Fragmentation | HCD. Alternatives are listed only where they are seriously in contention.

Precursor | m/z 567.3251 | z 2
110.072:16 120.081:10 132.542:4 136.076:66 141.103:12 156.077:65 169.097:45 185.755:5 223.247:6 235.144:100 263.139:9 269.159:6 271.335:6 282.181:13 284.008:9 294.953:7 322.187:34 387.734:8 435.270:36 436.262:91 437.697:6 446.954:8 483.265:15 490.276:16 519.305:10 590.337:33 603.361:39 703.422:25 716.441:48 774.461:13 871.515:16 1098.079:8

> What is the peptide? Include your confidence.
#1 YVPAIAHLIH, 99%

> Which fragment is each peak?
110.072 Imm-H
136.076 Imm-Y
141.103 internal PA-CO
156.077 y1
169.097 internal PA
235.144 a2
263.139 b2
269.159 y2
282.181 internal PAI
322.187 internal IAH
387.734 y7²⁺
435.270 internal IAHL
436.262 y8²⁺
490.276 internal PAIAH
519.305 y4
590.337 y5
603.361 internal PAIAHL
703.422 y6
774.461 y7
871.515 y8

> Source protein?
Probable serine carboxypeptidase CPVL (CPVL, Q9H3G5), residues 209 to 218.

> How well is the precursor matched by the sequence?
The m/z should be 567.3269 in theory, so the error is -3.2 ppm.

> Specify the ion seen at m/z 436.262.
The ion y8²⁺ accounts for m/z 436.262: the last 8 residues (PAIAHLIH), charge 2+.